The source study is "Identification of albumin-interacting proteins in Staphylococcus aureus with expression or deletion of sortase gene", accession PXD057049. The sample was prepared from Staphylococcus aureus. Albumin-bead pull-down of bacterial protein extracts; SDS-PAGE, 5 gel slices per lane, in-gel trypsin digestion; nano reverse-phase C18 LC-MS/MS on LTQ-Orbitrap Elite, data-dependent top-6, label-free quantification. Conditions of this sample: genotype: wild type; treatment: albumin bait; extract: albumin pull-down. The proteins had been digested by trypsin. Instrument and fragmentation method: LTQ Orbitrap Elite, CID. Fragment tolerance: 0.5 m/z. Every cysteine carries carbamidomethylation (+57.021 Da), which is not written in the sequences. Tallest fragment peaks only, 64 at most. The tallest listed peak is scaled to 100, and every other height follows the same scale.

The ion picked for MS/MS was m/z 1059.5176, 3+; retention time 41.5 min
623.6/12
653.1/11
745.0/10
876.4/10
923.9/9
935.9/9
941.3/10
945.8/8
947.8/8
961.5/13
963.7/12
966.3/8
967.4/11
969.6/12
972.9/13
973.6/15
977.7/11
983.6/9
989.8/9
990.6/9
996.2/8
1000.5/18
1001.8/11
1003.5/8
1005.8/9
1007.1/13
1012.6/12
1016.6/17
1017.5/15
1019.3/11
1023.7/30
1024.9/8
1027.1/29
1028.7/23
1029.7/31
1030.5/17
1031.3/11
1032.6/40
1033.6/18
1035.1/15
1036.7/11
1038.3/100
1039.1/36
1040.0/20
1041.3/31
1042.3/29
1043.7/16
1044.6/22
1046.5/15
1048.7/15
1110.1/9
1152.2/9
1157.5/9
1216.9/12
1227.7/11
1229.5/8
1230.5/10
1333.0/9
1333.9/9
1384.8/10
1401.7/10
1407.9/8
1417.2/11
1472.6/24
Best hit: M(+15.99)IDHGMNNVEFIAINTDGQALNLSKAESK, probability 60%; else MIDHGM(+15.99)NNVEFIAINTDGQALNLSKAESK, probability 30%
Same sequence; the site is what is uncertain.
Precursor neutral mass: 3175.531 Da
Labelled peaks for the first candidate: 653.1 -> b11++ | 745.0 -> b13++ | 876.4 -> y8+ | 966.3 -> b17++ | 1157.5 -> b10+ | 1333.0 -> y25++ | 1407.9 -> b26++ | 1472.6 -> b27++